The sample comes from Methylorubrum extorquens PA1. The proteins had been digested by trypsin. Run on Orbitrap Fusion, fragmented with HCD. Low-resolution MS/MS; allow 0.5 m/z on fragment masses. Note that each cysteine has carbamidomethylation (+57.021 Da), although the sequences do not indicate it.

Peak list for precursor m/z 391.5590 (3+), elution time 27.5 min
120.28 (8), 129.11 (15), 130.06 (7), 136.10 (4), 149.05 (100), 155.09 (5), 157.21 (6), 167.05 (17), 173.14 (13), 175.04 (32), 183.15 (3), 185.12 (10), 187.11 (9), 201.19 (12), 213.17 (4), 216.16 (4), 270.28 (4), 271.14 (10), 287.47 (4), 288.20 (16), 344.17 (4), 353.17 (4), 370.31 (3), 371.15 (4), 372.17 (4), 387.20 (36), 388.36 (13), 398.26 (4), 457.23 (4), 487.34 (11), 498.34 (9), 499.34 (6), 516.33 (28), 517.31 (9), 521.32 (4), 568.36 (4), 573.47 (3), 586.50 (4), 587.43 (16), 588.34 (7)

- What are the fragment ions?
  y1 (175.04), y2 (288.20), y4 (516.33), y5 (587.43), b2 (216.16), b5 (457.23), b6 (586.50), y1-H2O (157.21), y2-NH3 (271.14), y4-H2O (498.34), y3 or y7^2+ (387.20), y4 13C (517.31), y5 13C (588.34)

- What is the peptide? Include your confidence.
  SKALGEAEVLR (almost certain, 99%)

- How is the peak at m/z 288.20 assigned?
  For m/z 288.20, the assignment is y2: the last 2 residues (LR), charge 1+.

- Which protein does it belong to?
  Complex I NDUFA9 subunit family protein (KEC54_07900, A0AAX3WLL1), residues 144 to 154; it is shared, with other genes numbering 1.